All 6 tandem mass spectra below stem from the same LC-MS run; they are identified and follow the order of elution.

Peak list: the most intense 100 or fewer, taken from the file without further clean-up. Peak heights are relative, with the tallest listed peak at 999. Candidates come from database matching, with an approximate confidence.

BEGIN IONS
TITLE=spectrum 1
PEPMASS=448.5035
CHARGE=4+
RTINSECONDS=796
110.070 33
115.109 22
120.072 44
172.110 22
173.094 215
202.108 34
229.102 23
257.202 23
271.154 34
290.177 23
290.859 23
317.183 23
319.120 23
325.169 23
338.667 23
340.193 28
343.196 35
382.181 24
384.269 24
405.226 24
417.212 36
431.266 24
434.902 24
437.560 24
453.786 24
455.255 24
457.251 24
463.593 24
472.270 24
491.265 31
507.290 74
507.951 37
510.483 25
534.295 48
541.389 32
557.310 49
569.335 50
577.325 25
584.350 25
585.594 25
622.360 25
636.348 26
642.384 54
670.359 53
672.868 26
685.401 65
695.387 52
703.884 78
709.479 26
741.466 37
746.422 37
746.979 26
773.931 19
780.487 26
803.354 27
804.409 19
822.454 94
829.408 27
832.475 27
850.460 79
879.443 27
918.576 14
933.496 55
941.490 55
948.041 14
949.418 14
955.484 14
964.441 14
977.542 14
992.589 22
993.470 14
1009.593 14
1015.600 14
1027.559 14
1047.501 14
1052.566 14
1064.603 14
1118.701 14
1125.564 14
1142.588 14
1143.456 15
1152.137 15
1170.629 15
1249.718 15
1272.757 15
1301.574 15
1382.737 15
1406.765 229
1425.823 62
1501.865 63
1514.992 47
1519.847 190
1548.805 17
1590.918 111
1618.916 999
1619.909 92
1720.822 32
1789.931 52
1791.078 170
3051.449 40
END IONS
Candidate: REGKLEHTLARDLVPG, fairly high, 90%
Annotated peaks: 110.070 = imm H | 173.094 = y2 | 325.169 = b3-H2O | 507.290 = b13+++ | 584.350 = b5 | 695.387 = b6-H2O | 703.884 = b12++ | 822.454 = a7 | 850.460 = b7 | 933.496 = b8-H2O | 1064.603 = b9 | 1406.765 = b12 | 1519.847 = b13 | 1590.918 = a14 | 1618.916 = b14 | 1619.909 = b14 iso1

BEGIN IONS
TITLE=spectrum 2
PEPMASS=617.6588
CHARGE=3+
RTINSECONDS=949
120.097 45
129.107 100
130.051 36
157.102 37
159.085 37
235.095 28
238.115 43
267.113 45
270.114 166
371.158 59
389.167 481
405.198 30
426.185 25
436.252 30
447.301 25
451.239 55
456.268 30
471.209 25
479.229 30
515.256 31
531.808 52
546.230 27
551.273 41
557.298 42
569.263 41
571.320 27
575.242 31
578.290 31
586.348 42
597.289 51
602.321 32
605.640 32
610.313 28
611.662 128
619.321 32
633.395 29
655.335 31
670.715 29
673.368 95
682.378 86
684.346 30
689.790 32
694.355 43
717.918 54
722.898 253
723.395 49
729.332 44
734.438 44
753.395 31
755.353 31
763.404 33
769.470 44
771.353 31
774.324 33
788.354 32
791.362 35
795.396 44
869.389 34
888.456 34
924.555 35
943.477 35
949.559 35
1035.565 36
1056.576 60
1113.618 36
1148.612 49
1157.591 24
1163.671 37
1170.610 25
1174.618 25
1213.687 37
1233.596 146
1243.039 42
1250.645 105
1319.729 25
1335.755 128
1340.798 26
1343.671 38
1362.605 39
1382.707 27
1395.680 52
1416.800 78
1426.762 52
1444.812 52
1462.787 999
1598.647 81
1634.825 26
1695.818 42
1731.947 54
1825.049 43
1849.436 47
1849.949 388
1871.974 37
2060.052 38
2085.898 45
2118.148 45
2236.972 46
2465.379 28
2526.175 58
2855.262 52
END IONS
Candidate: EGKLEHTLARDLVPGDT, high, 99%
Annotated peaks: 235.095 = y2 | 267.113 = internal EH | 270.114 = internal PGD | 371.158 = y4-H2O | 389.167 = y4 | 557.298 = b5 | 611.662 = precursor-H2O+++ | 673.368 = b12-H2O++ | 682.378 = b12++ | 694.355 = b6 | 722.898 = b13-H2O++ | 723.395 = b13-H2O++ iso1 | 795.396 = b7 | 943.477 = y9 | 1056.576 = y10 | 1157.591 = y11 | 1233.596 = b11-NH3 | 1250.645 = b11 | 1444.812 = b13-H2O | 1462.787 = b13 | 1731.947 = b16

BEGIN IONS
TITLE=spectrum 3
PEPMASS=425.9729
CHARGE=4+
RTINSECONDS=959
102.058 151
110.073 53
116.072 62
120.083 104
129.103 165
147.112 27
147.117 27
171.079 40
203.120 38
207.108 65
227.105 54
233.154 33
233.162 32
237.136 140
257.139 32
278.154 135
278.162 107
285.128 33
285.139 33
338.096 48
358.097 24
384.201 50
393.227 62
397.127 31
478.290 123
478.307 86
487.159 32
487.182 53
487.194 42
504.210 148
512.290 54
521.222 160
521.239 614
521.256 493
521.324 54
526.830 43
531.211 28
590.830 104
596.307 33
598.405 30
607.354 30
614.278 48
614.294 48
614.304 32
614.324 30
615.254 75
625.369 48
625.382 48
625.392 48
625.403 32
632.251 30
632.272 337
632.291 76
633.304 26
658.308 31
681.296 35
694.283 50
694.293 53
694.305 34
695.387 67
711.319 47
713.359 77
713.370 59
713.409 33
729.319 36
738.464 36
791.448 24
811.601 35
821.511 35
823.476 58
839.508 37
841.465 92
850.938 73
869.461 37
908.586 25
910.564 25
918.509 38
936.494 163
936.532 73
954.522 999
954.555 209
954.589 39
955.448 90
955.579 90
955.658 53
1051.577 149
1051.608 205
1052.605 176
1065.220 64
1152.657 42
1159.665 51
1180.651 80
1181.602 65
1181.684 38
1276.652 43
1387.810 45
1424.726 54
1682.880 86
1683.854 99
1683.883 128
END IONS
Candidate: LKVHFLTDPENEMK, high, 99%
Annotated peaks: 102.058 = imm E | 110.073 = imm H | 120.083 = imm F | 129.103 = y1-H2O | 147.112 = y1 | 278.154 = y2 | 384.201 = internal VHF | 478.307 = b4 | 504.210 = y4-NH3 | 521.239 = y4 | 590.830 = b10++ | 607.354 = b5-H2O | 625.382 = b5 | 632.272 = y5-H2O | 729.319 = y6-H2O | 738.464 = b6 | 821.511 = b7-H2O | 839.508 = b7 | 850.938 = precursor++ | 936.532 = b8-H2O | 954.555 = b8 | 1051.608 = b9 | 1052.605 = b9 iso1 | 1152.657 = a10 | 1180.651 = b10 | 1276.652 = b11-H2O

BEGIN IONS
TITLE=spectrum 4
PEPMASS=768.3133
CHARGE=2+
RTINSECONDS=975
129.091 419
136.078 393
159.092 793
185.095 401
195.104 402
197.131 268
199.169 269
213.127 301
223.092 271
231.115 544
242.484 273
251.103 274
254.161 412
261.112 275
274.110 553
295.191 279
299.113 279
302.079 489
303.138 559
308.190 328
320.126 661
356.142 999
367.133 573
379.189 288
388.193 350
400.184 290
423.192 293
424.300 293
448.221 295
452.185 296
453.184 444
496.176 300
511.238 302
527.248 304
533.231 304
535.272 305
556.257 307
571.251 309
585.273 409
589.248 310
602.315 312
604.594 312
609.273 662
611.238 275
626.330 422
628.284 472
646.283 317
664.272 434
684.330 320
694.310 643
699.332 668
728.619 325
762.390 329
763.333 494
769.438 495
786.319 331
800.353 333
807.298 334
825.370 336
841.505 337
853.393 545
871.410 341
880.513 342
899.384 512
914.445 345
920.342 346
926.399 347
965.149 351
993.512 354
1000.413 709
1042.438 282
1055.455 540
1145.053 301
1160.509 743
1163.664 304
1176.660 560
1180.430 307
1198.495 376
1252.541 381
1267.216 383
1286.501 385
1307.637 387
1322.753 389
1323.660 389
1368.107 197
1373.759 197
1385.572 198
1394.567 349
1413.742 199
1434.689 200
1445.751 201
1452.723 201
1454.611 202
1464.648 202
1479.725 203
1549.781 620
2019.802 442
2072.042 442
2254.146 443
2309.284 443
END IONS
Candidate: GTNPEETAAEESWD, fairly high, 90%
Annotated peaks: 159.092 = imm W | 320.126 = y2 | 611.238 = b6-NH3 | 628.284 = b6 | 800.353 = b8 | 807.298 = y7 | 853.393 = b9-H2O | 871.410 = b9 | 1000.413 = b10 | 1198.495 = b12-H2O | 1385.572 = b13-NH3

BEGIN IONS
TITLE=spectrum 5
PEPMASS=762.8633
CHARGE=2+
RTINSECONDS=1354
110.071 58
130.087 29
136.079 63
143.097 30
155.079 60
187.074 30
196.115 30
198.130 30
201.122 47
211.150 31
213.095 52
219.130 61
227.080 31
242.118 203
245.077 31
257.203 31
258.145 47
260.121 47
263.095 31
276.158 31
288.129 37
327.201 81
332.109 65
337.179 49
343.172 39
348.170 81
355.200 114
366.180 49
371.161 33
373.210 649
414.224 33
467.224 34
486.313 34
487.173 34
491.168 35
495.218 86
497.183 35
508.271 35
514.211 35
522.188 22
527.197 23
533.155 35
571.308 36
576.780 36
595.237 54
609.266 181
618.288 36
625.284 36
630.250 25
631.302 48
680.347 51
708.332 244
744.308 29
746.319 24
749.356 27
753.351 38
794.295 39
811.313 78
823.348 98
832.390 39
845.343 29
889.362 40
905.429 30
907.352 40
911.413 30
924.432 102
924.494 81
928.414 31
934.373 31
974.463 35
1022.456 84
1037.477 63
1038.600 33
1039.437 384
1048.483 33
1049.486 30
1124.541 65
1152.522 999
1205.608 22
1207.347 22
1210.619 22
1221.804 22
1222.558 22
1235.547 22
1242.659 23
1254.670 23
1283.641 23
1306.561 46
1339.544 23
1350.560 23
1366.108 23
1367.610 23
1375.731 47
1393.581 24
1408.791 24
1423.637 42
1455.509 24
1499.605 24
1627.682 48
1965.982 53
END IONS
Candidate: DIHENVDTDLPGSL, high, 99%
Annotated peaks: 110.071 = imm H | 155.079 = internal PG | 201.122 = a2 | 219.130 = y2 | 242.118 = internal PGS | 258.145 = y3-H2O | 276.158 = y3 | 332.109 = internal DTD | 348.170 = b3-H2O | 355.200 = y4-H2O | 366.180 = b3 | 373.210 = y4 | 467.224 = a4 | 486.313 = y5 | 495.218 = b4 | 576.780 = b10++ | 609.266 = b5 | 625.284 = b11++ | 680.347 = a6 | 708.332 = b6 | 823.348 = b7 | 907.352 = b8-NH3 | 924.432 = b8 | 1039.437 = b9 | 1124.541 = a10 | 1152.522 = b10 | 1306.561 = b12 | 1393.581 = b13

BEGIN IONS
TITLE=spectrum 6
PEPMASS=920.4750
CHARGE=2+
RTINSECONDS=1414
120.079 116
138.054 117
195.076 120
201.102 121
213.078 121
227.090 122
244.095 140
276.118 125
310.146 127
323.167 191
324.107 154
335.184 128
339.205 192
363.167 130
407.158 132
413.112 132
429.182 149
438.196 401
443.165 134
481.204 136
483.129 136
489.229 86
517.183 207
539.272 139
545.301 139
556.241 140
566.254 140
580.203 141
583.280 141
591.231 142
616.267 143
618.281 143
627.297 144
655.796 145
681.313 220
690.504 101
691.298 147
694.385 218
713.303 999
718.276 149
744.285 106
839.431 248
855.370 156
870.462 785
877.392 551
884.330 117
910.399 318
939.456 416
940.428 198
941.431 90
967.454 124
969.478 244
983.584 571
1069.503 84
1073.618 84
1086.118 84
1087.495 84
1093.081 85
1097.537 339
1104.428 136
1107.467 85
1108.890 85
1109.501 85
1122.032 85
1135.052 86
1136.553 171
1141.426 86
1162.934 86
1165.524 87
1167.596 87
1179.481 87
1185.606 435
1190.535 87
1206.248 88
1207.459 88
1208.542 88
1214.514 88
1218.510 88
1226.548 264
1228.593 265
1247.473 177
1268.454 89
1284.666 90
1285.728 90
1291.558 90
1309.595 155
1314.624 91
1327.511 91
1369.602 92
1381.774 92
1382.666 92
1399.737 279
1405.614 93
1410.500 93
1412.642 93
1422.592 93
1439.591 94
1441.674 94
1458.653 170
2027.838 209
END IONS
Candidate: IPTEDVSDLPVEEQLR, fairly high, 90%
Annotated peaks: 545.301 = y4 | 870.462 = y7 | 1167.596 = y10-H2O | 1185.606 = y10 | 1284.666 = y11 | 1382.666 = y12-NH3 | 1399.737 = y12

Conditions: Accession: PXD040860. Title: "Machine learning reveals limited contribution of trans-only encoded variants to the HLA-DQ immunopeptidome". Material from Homo sapiens was analysed. Conditions of this sample: run type: fraction series; strain: IHW09093; material: HLA-homozygous B lymphoblastoid cells; medium: RPMI with 15% fetal bovine serum and sodium pyruvate; extract: HLA-DQ-bound peptides (SPVL3 antibody affinity eluate); fraction: RP-HPLC fraction 21. Keep in mind that nobody digested this sample with a protease before measuring it. Note that the instrument was TripleTOF 5600.